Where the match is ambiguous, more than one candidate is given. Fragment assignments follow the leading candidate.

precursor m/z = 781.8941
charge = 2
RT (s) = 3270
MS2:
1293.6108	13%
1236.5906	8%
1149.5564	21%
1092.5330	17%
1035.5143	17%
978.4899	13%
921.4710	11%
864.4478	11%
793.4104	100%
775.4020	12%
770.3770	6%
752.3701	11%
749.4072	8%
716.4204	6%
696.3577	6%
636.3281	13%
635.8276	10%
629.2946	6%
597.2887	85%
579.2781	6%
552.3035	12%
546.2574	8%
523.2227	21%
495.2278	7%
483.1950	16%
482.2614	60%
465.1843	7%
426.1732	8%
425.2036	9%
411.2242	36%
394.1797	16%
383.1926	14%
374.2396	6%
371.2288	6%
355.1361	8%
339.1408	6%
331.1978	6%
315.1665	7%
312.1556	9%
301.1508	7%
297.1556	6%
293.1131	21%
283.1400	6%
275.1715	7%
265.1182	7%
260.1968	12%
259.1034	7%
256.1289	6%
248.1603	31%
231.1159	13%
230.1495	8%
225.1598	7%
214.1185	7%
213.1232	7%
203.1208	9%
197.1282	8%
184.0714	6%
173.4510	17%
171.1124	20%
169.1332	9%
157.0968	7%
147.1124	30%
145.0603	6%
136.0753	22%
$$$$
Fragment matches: 147.11 (y1); 248.16 (y2); 411.22 (y3); 482.26 (y4); 597.29 (y5); 696.36 (y6); 793.41 (y7); 864.45 (y8); 921.47 (y9); 978.49 (y10); 1035.51 (y11); 1092.53 (y12); 1149.56 (y13); 1236.59 (y14); 1293.61 (y15); 171.11 (b2); 770.38 (b11); 230.15 (y2-18); 579.28 (y5-18); 775.40 (y7-18); 752.37 (b11-18); 145.06 (GS internal); 157.10 (GV internal); 169.13 (PV-28 internal); 197.13 (PV internal); 214.12 (GVG internal); 259.10 (GSGG internal); 265.12 (YT internal); 283.14 (GGAP internal); 301.15 (GVGS internal); 312.16 (PVD internal); 383.19 (APVD internal); 546.26 (PVDAY internal); 136.08 (imm Y)
Match: LGVGSGGGGGAPVDAYTK
Match probability: 0.99
Cleavages seen: 16 of 17; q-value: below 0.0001; Order taken from the database: L1-G2

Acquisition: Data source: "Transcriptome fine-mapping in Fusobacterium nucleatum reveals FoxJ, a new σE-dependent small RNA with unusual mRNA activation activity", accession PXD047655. The sample under study is from Fusobacterium nucleatum subsp. nucleatum ATCC 23726. Experimental condition: strain: ATCC 23726; material: cells; genome: NZ_CP028109.1. Protease: trypsin. Run on Orbitrap Fusion, fragmented with HCD.